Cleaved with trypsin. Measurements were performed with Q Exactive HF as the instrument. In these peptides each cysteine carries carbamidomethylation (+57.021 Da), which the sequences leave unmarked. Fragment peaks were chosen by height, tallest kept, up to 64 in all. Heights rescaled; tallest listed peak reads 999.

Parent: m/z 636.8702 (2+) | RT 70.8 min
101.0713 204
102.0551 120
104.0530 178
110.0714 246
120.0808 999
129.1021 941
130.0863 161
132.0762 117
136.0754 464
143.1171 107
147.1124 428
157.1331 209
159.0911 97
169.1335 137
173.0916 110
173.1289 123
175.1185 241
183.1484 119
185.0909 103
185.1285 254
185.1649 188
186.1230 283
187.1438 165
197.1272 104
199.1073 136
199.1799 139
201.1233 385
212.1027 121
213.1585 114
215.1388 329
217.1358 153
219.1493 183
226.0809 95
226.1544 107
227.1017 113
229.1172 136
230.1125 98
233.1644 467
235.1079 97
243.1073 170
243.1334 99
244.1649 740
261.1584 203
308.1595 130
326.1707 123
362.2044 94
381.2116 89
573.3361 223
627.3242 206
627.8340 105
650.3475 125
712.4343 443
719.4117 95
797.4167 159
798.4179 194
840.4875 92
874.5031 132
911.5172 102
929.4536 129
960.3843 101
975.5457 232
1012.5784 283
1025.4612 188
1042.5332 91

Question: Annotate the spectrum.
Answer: F immonium at 120.0808, a2 at 233.1644, y6 at 712.4343, y9 at 1012.5784, y1 at 175.1185, Q immonium at 101.0713, b2 at 261.1584, y8 at 911.5172, b3 at 362.2044, y7 at 840.4875

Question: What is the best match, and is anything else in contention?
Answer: FITAQPVDLIR 85% or FITAQPVDLLR 15%
The I/L forms fit the peaks equally well.

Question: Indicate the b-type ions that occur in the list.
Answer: b2 and b3.

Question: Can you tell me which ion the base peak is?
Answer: What appears at m/z 120.0808 is F immonium, namely the immonium ion of phenylalanine.

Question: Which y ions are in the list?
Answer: y1, y6, y7, y8 and y9.

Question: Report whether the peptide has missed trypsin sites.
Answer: No, none.